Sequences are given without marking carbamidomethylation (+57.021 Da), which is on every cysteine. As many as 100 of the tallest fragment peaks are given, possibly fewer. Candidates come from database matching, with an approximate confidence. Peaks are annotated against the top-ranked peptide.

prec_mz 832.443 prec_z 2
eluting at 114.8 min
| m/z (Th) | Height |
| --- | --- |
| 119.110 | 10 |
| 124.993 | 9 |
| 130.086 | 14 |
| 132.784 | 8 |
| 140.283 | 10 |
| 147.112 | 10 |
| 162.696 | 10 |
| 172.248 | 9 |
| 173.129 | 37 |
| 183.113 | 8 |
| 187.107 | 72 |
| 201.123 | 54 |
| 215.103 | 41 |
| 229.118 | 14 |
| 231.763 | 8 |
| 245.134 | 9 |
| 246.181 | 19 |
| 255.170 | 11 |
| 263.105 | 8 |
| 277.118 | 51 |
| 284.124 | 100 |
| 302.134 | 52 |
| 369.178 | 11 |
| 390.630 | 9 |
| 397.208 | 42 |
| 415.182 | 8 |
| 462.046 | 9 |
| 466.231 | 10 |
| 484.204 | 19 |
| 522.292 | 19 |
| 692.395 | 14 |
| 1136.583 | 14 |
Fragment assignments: 130.086 = y1-NH3, 147.112 = y1, 173.129 = internal-SL-CO, 183.113 = internal-SL-H2O, 187.107 = a2, 201.123 = internal-SL, 215.103 = b2, 229.118 = internal-EV, 246.181 = y2, 277.118 = internal-FE, 284.124 = b3-H2O, 302.134 = b3, 397.208 = b4-H2O, 415.182 = internal-IEDG, 522.292 = y4, 692.395 = y6, 1136.583 = y10
Proposed peptide: DVSLLSIEDGIFEVK
Conf.: 99%
Mods: none | Elemental formula: C75H122N16O26 | Calculated monoisotopic mass: 1662.8716 Da | Matched intensity: 79% | Bonds covered: 7 of 14 | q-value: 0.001 | Peptide ends: one end was not made by the enzyme | Order not fixed by the main ion series: D1-V2, S6-D9, G10-I11, F12-E13

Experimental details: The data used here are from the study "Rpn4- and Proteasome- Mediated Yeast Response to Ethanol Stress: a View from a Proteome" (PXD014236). The sample under study is from Saccharomyces cerevisiae. Experimental condition: medium: YPD. Digestion enzyme: trypsin. The spectra were recorded on Q Exactive HF.